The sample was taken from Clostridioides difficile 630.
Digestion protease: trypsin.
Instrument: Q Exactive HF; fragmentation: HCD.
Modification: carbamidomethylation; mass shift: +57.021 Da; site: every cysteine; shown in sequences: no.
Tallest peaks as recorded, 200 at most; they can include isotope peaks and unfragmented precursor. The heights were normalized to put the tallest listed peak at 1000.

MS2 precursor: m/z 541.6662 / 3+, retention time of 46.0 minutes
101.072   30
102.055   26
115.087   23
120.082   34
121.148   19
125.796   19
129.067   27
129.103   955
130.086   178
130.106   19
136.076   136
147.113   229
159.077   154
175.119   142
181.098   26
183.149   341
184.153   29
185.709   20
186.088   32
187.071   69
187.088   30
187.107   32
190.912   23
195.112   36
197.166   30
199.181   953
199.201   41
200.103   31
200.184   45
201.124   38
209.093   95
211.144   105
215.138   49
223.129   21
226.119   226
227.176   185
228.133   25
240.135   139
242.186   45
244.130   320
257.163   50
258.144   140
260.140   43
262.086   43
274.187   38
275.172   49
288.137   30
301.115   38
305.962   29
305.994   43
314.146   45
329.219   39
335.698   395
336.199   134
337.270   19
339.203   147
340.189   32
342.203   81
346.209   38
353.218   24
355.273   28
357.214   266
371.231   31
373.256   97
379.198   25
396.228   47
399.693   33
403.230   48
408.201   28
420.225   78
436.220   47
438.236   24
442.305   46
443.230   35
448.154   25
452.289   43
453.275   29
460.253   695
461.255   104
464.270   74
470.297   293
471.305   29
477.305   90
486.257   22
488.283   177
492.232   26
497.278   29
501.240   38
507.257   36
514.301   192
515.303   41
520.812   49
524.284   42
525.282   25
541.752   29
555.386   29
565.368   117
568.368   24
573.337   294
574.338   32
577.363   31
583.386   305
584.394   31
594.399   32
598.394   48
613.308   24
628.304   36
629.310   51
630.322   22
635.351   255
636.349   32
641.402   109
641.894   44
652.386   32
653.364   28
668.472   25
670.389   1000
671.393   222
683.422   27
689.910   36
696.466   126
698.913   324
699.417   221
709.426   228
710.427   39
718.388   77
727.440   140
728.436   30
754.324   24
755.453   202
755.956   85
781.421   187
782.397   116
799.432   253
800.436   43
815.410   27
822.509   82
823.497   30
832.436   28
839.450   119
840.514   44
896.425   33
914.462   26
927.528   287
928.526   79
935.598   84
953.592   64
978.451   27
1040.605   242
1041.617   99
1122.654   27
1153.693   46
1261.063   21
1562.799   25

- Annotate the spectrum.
  147.11 y1 +K, 275.17 y2 +Q, 346.21 y3 +A, 403.23 y4 +G, 460.25 y5 +G, 573.34 y6 +L, 670.39 y7 +P, 335.70 y7++, 799.43 y8 +E, 927.53 y9 +K, 464.27 y9++, 1040.61 y10 +I, 520.81 y10++, 1153.69 y11 +I, 641.40 y12++ +K, 698.91 y13++ +D, 755.45 y14++ +I, 227.18 b2 +II, 342.20 b3 +D, 470.30 b4 +K, 583.39 b5 +I, 696.47 b6 +I, 477.31 b8++ +KE, 129.10 y1-H2O, 130.09 y1-NH3, 257.16 y2-H2O, 258.14 y2-NH3, 443.23 y5-NH3, 653.36 y7-NH3, 781.42 y8-H2O, 689.91 y13-H2O++, 452.29 b4-H2O, 453.28 b4-NH3, 565.37 b5-H2O, 935.60 b8-H2O, 199.18 a2, 442.31 a4, 555.39 a5, 668.47 a6, 129.07 internal GA, 183.15 internal PL-CO, 186.09 internal GGA, 200.10 internal AQ, 211.14 internal PL, 228.13 internal LGG, 242.19 internal KI, 244.13 internal DK, 314.15 internal GGAQ, 340.19 internal EPL, 353.22 internal IKE-H2O, 355.27 internal KII, 357.21 internal IDK, 371.23 internal IKE, 396.23 internal PLGGA, 524.28 internal PLGGAQ, 101.07 imm. Q, 102.06 imm. E, 130.11 y1-H2O isotope, 184.15 internal PL-CO isotope, 200.18 a2 isotope, 336.20 y7++ isotope, 461.26 y5 isotope, 471.31 b4 isotope, 574.34 y6 isotope, 584.39 b5 isotope, 671.39 y7 isotope, 699.42 y13++ isotope, 755.96 y14++ isotope, 800.44 y8 isotope, 928.53 y9 isotope, 1041.62 y10 isotope

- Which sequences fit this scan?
  IIDKIIKEPLGGAQK
Confidence: 0.99
Another precursor seems to contribute: DANM[Oxidation]FDVVR (2+, m/z 541.75): 175.12 y1, 187.07 b2, 274.19 y2, 301.12 b3, 373.26 y3, 488.28 y4, 635.35 y5, 896.43 y7